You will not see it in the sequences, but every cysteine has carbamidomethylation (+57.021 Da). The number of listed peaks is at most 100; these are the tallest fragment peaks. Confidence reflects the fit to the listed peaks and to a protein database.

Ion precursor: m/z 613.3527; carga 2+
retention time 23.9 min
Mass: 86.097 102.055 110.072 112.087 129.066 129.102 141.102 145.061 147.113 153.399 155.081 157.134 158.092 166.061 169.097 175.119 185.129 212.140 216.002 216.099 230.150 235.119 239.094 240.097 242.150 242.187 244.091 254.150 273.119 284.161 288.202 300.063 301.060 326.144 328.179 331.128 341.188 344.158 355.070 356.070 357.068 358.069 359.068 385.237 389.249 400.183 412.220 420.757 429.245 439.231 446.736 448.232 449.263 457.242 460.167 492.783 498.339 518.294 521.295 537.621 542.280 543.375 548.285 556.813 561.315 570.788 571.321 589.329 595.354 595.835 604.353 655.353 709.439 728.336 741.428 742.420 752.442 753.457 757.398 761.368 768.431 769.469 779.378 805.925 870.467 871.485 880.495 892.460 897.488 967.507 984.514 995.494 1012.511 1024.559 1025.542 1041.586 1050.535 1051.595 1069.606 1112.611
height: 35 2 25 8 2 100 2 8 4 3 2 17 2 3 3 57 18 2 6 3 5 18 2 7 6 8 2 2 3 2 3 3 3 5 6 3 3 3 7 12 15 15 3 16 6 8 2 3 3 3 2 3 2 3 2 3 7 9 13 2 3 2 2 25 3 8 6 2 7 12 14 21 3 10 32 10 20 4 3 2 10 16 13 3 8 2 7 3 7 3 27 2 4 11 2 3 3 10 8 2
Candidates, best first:
- LAGSGAPELVRR (0.99)
Molecular formula: C52H92N18O16; Calculated monoisotopic mass: 1224.6939 Da; Precursor error: -2.5 ppm; Bond coverage: 8 of 11; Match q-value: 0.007; Neutral mass: 1224.691 Da
Identified fragments:
175.12	y(1)
543.38	y(4)
769.47	y(6)
385.24	y(6)^2+
420.76	y(7)^2+
449.26	y(8)^2+
492.78	y(9)^2+
1041.59	y(10)
521.30	y(10)^2+
1112.61	y(11)
556.81	y(11)^2+
185.13	b(2)
242.15	b(3)
457.24	b(6)
1051.60	b(11)
158.09	y(1)-NH3
752.44	y(6)-NH3
880.50	y(8)-NH3
1024.56	y(10)-NH3
439.23	b(6)-H2O
157.13	a(2)
429.25	a(6)
604.35	parent-H2O^2+
273.12	AGSG internal
595.35	PELVR internal
86.10	imm. L/I
102.06	imm. E
112.09	imm. R-NH3
Another precursor seems to contribute: SGADELHETLR [z=2] - b(2) 145.06, b(3) 216.10, y(2) 288.20, b(4) 331.13, y(3) 389.25, b(5) 460.17, y(4) 518.29, y(5) 655.35, y(8) 1012.51

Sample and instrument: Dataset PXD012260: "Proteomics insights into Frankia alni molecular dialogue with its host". The sample is from Frankia alni ACN14a. Experimental condition: strain: ACN14a. Proteolytic enzyme: trypsin. Mass spectrometer: Q Exactive.